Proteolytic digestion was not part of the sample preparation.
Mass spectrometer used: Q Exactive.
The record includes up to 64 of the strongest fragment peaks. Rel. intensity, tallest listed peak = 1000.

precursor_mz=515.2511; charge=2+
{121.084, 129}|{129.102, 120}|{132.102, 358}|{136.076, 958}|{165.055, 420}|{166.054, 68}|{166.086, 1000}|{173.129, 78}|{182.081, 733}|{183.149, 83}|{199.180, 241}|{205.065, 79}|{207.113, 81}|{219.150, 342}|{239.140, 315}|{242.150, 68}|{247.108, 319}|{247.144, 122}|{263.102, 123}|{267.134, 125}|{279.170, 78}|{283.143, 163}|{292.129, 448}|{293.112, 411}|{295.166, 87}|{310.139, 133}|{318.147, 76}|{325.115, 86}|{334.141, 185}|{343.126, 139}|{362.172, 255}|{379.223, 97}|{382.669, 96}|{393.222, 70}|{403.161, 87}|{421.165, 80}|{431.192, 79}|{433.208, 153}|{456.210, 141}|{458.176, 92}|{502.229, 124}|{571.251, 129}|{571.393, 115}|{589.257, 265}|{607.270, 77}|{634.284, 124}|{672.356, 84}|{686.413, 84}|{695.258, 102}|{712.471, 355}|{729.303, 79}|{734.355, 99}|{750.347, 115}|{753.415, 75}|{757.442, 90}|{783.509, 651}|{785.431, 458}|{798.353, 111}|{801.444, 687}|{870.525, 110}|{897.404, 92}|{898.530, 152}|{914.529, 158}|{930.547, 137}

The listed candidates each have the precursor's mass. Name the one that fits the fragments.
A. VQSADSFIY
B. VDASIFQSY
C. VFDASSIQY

Option C: VFDASSIQY.

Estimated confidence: confident, 99%
Identified fragments: {"136.076": "Y immonium", "182.081": "y1+", "219.150": "a2+", "247.144": "b2+", "292.129": "y2-H2O+", "293.112": "y2-NH3+", "310.139": "y2+", "334.141": "internal FDA", "362.172": "b3+", "433.208": "b4+", "502.229": "b5-H2O+", "589.257": "b6-H2O+", "607.270": "b6+"}